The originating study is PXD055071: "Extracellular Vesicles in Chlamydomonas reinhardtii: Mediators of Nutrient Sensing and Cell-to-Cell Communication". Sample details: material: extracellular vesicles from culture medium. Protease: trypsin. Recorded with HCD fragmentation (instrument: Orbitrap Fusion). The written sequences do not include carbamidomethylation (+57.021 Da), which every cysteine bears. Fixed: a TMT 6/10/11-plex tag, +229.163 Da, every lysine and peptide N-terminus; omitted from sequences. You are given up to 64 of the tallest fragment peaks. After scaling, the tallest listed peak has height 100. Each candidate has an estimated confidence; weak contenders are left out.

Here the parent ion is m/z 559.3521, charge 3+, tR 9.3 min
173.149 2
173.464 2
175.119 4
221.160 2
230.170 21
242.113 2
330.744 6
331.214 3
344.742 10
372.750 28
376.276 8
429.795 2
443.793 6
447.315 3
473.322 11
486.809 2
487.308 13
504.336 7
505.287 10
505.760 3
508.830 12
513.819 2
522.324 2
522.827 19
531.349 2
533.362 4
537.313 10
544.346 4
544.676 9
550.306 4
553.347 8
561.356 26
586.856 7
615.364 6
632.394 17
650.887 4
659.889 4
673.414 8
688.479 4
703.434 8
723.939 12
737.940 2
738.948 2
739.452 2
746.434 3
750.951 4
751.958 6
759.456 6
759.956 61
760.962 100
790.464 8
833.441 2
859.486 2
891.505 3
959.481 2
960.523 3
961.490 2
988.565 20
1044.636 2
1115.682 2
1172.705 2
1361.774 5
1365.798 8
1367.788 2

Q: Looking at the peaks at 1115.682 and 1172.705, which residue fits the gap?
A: The gap amounts to 57.023; the matching residue is glycine (G) at residue mass 57.021.

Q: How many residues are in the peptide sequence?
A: Its length is 11 residues.

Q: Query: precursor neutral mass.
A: First m/z − 1.00728, then × 3: 1675.034 Da.

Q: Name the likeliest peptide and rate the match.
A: TKPTSAAGGAK (confidence 90%)

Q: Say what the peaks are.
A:
  230.170 intact tag
  344.742 b2++
  376.276 y1+
  443.793 b4++
  447.315 y2+
  487.308 b5++
  504.336 y3+
  513.819 b6-H2O++
  522.827 b6++
  553.347 prec-H2O+++
  561.356 y4+
  586.856 b8++
  615.364 b9++
  632.394 y5+
  650.887 b10++
  673.414 y10++
  688.479 b2+
  703.434 y6+
  790.464 y7+
  891.505 y8+
  988.565 y9+
  1044.636 b6+
  1115.682 b7+
  1172.705 b8+

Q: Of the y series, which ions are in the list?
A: y1, y2, y3, y4, y5, y6, y7, y8, y9 and y10.